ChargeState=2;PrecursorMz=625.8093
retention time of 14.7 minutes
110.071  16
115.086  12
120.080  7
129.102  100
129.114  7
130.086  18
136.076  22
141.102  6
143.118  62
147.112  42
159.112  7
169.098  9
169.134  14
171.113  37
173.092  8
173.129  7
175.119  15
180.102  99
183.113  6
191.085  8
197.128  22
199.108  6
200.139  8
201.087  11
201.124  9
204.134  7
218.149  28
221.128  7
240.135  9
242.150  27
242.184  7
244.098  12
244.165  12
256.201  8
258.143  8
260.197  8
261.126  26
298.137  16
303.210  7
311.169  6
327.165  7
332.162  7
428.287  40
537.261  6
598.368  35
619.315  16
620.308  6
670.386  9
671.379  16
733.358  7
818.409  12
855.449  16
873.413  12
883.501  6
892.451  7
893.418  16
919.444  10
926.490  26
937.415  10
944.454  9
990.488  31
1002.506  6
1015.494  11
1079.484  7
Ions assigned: y1 +K (147.112), y2 +A (218.149), y4 +PI (428.287), y6 +NE (671.379), y7 +M(ox) (818.409), y8 +T (919.444), y9 +A (990.488), b2 +LM(ox) (261.126), b3 +A (332.162), y1-H2O (129.102), y1-NH3 (130.086), y2-H2O (200.139), y2-NH3 (201.124), y8-CH4SO (855.449), y9-CH4SO (926.490), b2-CH4SO (197.128)
Suggested sequence: LM(ox)ATM(ox)NEPIAK, probability 0.99
Mass error: -0.5 ppm; Bonds covered: 7 of 10; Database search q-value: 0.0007
Further peaks fit a co-eluting peptide: AVAAGM(ox)NPM(ox)DLK (2+), giving b2 (171.113), b3 (242.150), y2 (260.197), y5 (619.315), y6 (733.358), y8 (937.415), y10 (1079.484)

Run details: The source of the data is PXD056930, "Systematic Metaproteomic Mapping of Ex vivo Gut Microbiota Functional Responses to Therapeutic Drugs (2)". Recorded for this sample: organism: human gut metagenome; material: feces (ex vivo cultured gut microbiota). Digestion was done with trypsin. Spectra were recorded on Orbitrap Exploris 480 using HCD fragmentation.